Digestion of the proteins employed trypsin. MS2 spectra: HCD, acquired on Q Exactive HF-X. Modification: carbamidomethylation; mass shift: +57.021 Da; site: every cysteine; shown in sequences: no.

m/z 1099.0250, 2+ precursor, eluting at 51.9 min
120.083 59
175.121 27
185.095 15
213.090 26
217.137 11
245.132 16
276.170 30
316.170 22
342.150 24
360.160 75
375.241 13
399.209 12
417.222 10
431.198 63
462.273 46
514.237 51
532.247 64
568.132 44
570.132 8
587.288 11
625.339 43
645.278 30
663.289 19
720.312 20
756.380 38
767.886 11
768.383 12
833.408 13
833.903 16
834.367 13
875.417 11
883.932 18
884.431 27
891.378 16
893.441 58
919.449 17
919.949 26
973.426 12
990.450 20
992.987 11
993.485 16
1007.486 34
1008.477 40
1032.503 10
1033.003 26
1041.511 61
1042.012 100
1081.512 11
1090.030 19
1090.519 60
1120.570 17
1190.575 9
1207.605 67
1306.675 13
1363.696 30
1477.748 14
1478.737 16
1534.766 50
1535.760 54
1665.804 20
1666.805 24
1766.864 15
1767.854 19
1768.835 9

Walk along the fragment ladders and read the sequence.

Precursor (2+) at m/z 1099.0250: neutral mass 2196.035 Da.

y series | from C-terminus | start H2O + H+ (19.018):
y1 175.121: +156.103 = R
y2 276.170: +101.049 = T
y3 375.241: +99.071 = V
y4 462.273: +87.032 = S
y5 625.339: +163.066 = Y
y6 756.380: +131.041 = M
y7 893.441: +137.061 = H
y8 1007.486: +114.045 = N
y9 1120.570: +113.084 = L/I
y10 1207.605: +87.035 = S
y11 1306.675: +99.070 = V
y12 1363.696: +57.021 = G
y13 1477.748: +114.052 = N
y14 1534.766: +57.018 = G
y15 1665.804: +131.038 = M
y16 1766.864: +101.060 = T
Mass difference, last y ion to MH+: 430.18 = a gap that this step does not resolve

Stepping through the b ions from the N-terminus, beginning from a proton (1.007):
b2 213.090: +212.083 = a gap, perhaps D + P
b3 360.160: +147.070 = F
b4 431.198: +71.038 = A
b5 532.247: +101.049 = T
b6 663.289: +131.042 = M
b7 720.312: +57.023 = G
b9 891.378: +171.066 = a gap, perhaps G + N
b10 990.450: +99.072 = V
b12 1190.575: +200.125 = a gap, perhaps L/I + S, or T + V

Result: [212.083]FATMGNGVSLNHMYSVTR, incomplete where a mass is shown. I and L are not distinguished.

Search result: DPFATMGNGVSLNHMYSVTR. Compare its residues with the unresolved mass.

The gap of 212.083 is DP, calculated 212.080.
Its calculated mass is 2196.009 Da, and the precursor gives 2196.035.

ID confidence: very high
Peak identities: 120.083 -> imm F, 175.121 -> y1, 185.095 -> a2, 213.090 -> b2, 217.137 -> internal-PF-28, 245.132 -> internal-PF, 276.170 -> y2, 316.170 -> internal-PFA, 342.150 -> b3-18, 360.160 -> b3, 375.241 -> y3, 417.222 -> internal-PFAT, 431.198 -> b4, 462.273 -> y4, 514.237 -> b5-18, 532.247 -> b5, 625.339 -> y5, 645.278 -> b6-18, 663.289 -> b6, 720.312 -> b7, 756.380 -> y6, 767.886 -> y14^2, 768.383 -> y14^2 M+1, 833.408 -> y15^2, 833.903 -> y15^2 M+1, 883.932 -> y16^2, 884.431 -> y16^2 M+1, 891.378 -> b9, 893.441 -> y7, 919.449 -> y17^2, 919.949 -> y17^2 M+1, 973.426 -> b10-17, 990.450 -> b10, 992.987 -> y18^2, 993.485 -> y18^2 M+1, 1007.486 -> y8, 1032.503 -> y19-18^2, 1033.003 -> y19-17^2, 1041.511 -> y19^2, 1042.012 -> y19^2 M+1, 1090.030 -> p-18^2, 1090.519 -> p-17^2, 1120.570 -> y9, 1190.575 -> b12, 1207.605 -> y10, 1306.675 -> y11, 1363.696 -> y12, 1477.748 -> y13, 1534.766 -> y14, 1535.760 -> y14 M+1, 1665.804 -> y15, 1666.805 -> y15 M+1, 1766.864 -> y16, 1767.854 -> y16 M+1